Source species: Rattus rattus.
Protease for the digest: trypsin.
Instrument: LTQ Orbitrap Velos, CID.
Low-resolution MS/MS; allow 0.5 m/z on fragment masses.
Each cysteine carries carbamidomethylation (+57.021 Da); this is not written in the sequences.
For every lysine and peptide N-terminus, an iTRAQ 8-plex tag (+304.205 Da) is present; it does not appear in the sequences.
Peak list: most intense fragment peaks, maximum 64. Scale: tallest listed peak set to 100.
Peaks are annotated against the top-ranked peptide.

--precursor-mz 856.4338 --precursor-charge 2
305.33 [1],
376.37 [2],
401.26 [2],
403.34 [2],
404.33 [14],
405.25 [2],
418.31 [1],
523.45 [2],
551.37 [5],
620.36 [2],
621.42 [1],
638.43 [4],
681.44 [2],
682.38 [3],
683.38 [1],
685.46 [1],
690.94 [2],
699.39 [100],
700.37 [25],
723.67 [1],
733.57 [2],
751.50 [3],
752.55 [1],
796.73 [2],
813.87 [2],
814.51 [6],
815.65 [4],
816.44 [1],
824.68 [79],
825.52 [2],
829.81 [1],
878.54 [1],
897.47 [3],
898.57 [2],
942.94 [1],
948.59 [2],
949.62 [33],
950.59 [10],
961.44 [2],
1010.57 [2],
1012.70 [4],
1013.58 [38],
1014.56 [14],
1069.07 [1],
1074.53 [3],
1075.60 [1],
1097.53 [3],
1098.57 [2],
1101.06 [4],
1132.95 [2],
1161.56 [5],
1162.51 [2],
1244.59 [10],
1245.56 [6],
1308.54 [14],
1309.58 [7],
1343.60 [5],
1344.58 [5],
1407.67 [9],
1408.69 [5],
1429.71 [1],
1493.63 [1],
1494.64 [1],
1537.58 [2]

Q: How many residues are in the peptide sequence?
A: 12 residues long.

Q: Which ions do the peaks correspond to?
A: 401.26 [y3], 699.39 [y6], 814.51 [y7], 961.44 [y8], 1074.53 [y9], 1161.56 [y10], 1308.54 [y11], 404.33 [b1], 551.37 [b2], 638.43 [b3], 751.50 [b4], 898.57 [b5], 1013.58 [b6], 682.38 [y6-NH3], 620.36 [b3-H2O], 733.57 [b4-H2O], 376.37 [a1], 523.45 [a2], 405.25 [b1 13C], 621.42 [b3-H2O 13C], 683.38 [y6-NH3 13C], 700.37 [y6 13C], 752.55 [b4 13C], 815.65 [y7 13C], 1014.56 [b6 13C], 1075.60 [y9 13C], 1162.51 [y10 13C], 1309.58 [y11 13C]

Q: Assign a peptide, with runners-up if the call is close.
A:
- VFSLM[Oxidation]DPNSPER (99%)